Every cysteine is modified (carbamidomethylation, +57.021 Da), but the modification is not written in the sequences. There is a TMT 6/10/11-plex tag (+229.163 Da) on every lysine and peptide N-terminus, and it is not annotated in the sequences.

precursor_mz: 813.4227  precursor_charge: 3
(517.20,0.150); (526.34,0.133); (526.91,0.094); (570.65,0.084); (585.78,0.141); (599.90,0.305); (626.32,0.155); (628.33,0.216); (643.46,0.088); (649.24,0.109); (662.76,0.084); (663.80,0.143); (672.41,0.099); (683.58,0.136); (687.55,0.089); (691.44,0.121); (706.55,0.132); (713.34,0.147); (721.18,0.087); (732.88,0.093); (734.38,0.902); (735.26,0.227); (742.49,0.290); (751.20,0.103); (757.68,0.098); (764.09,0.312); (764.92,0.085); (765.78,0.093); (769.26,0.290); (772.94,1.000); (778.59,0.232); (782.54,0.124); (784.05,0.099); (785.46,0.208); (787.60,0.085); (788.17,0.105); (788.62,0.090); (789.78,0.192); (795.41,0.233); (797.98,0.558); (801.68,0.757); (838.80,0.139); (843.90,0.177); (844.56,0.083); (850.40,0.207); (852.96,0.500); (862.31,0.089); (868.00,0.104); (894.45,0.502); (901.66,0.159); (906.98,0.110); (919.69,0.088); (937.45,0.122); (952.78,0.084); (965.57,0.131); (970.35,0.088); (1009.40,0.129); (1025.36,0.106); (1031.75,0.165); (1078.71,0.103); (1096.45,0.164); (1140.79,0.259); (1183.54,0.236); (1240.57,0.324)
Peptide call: VALLSHSNFGSSDCPSSSK
Probability correct: 0.99
Next best: none
Theoretical neutral mass: 2437.2313 Da; Backbone bonds with an ion: 12 of 18; Species: Escherichia coli; Measured neutral mass: 2437.246 Da
Assigned peaks: 772.94 is b13 2+, 734.38 is y5, 894.45 is y6, 852.96 is b14 2+, 1240.57 is y10, 764.09 is b13-H2O 2+, 599.90 is b9 2+, 1183.54 is y9, 735.26 is y5 13C, 628.33 is b10 2+, 850.40 is b6, 1096.45 is y8, 901.66 is b15 2+, 626.32 is b4, 713.34 is b5, 526.34 is b8 2+, 1009.40 is y7, 937.45 is b7, 906.98 is y15 2+, 751.20 is y12 2+

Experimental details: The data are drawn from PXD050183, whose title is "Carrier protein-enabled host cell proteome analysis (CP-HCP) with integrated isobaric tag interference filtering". Organism: Escherichia coli. Digestion protease: trypsin. Mass spectrometer: Orbitrap Fusion. Fragmentation method: CID. Expect fragment mass errors of up to 0.5 m/z.